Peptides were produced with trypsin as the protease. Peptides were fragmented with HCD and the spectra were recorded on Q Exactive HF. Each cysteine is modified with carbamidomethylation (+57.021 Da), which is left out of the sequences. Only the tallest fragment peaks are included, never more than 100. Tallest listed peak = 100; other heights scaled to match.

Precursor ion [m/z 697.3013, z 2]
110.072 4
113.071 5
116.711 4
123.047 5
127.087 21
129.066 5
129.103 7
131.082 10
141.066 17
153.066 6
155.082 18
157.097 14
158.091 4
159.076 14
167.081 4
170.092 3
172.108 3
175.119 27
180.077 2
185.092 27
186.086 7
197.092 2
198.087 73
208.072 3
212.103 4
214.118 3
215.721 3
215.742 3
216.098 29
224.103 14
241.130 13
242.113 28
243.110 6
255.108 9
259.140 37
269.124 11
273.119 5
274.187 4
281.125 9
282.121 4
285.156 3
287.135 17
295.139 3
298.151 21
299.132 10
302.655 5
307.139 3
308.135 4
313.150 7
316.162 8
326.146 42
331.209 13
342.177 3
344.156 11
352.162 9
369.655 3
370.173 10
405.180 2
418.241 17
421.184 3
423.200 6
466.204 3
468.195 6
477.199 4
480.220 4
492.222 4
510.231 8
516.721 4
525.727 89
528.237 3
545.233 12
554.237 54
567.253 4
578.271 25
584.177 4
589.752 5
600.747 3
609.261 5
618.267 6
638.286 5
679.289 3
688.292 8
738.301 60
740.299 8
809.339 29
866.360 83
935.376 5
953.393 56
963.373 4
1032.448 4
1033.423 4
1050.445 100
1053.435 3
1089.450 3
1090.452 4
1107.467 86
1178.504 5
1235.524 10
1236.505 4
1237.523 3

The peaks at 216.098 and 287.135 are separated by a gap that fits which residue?
Measured gap 71.037 versus residue mass 71.037: a match to alanine (A).

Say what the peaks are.
175.119 is y1+ | 274.187 is y2+ | 331.209 is y3+ | 418.241 is y4+ | 578.271 is y5+ | 738.301 is y6+ | 809.339 is y7+ | 866.360 is y8+ | 953.393 is y9+ | 477.199 is y9++ | 1050.445 is y10+ | 525.727 is y10++ | 1107.467 is y11+ | 554.237 is y11++ | 1178.504 is y12+ | 589.752 is y12++ | 1235.524 is y13+ | 618.267 is y13++ | 159.076 is b2+ | 216.098 is b3+ | 287.135 is b4+ | 344.156 is b5+ | 528.237 is b7+ | 158.091 is y1-NH3+ | 935.376 is y9-H2O+ | 468.195 is y9-H2O++ | 1033.423 is y10-NH3+ | 516.721 is y10-H2O++ | 1089.450 is y11-H2O+ | 545.233 is y11-H2O++ | 609.261 is y13-H2O++ | 141.066 is b2-H2O+ | 198.087 is b3-H2O+ | 269.124 is b4-H2O+ | 326.146 is b5-H2O+ | 423.200 is b6-H2O+ | 510.231 is b7-H2O+ | 567.253 is b8-H2O+ | 638.286 is b9-H2O+ | 131.082 is a2+ | 259.140 is a4+ | 316.162 is a5+ | 688.292 is parent-H2O++ | 127.087 is int GP-CO | 129.066 is int GA | 129.103 is int GV-CO | 155.082 is int GP | 157.097 is int GV | 167.081 is int PS-H2O | 185.092 is int PS | 186.086 is int GAG | 224.103 is int GPS-H2O | 242.113 is int GPS | 313.150 is int AGPS | 1090.452 is y11-H2O+ iso1

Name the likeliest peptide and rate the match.
GTGAGPSGACCSGVR (high)

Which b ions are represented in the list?
b2, b3, b4, b5 and b7.

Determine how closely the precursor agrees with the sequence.
m/z calculated: 697.3010. Resulting error: +0.4 ppm.

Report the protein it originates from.
Non-specific lipid-transfer protein (LOC100828244, I1IV09), residues 44 to 58.

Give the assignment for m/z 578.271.
m/z 578.271: y5+, the last 5 residues (CSGVR), charge 1+.